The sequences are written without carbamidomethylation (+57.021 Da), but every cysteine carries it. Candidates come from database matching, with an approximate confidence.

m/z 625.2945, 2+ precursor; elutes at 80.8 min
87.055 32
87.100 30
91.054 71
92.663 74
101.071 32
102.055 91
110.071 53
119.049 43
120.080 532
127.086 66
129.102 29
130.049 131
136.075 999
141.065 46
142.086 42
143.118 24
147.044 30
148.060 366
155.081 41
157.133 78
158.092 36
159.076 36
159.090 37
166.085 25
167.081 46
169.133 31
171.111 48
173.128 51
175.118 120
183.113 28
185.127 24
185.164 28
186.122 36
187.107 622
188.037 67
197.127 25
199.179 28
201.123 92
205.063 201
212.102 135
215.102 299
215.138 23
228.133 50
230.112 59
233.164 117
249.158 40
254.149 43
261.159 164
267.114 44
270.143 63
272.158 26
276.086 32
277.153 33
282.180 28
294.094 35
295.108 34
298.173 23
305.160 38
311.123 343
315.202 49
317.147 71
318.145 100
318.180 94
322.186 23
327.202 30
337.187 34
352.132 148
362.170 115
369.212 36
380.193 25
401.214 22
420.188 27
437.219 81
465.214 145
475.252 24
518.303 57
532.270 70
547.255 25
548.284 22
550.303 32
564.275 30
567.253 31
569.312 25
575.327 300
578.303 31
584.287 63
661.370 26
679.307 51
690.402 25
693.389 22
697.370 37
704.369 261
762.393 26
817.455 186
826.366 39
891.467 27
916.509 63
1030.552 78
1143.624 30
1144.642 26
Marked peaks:
  136.075 Imm-Y
  187.107 a2+
  120.080 Imm-F
  148.060 y1+
  311.123 y2+
  215.102 b2+
  205.063 internal GM[+15.9949]
  261.159 internal FL
  352.132 internal GM[+15.9949]F
  465.214 internal FLGM[+15.9949]
  130.049 y1-H2O+
  233.164 internal FL-CO
  362.170 b3+
  318.145 internal LGM[+15.9949]
  318.180 internal FLG
  102.055 Imm-E
  532.270 b5+
  679.307 b6+
  171.111 internal LG
  267.114 internal M[+15.9949]F-CO
  249.158 internal LY-CO
  826.366 b7+
  295.108 internal M[+15.9949]F
  277.153 internal LY
  475.252 b4+
  143.118 internal LG-CO
Top candidate: DVFLGM[+15.9949]FLYE (confidence 99%)
PTMs: oxidation on M6 | Formula: C60H84N10O17S | Calculated monoisotopic mass: 1248.5737 Da | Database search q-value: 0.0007 | Protein match: Albumin (ALB, P02768) | Position in protein: 348-357 | Specificity: one end was not made by the enzyme | Residues whose order the peaks leave open: D1-V2

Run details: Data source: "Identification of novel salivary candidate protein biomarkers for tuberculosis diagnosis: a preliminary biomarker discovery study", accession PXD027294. Derived from Homo sapiens. Experimental condition: material: saliva. Proteolytic enzyme: trypsin. Instrument: Q Exactive (fragmentation by HCD).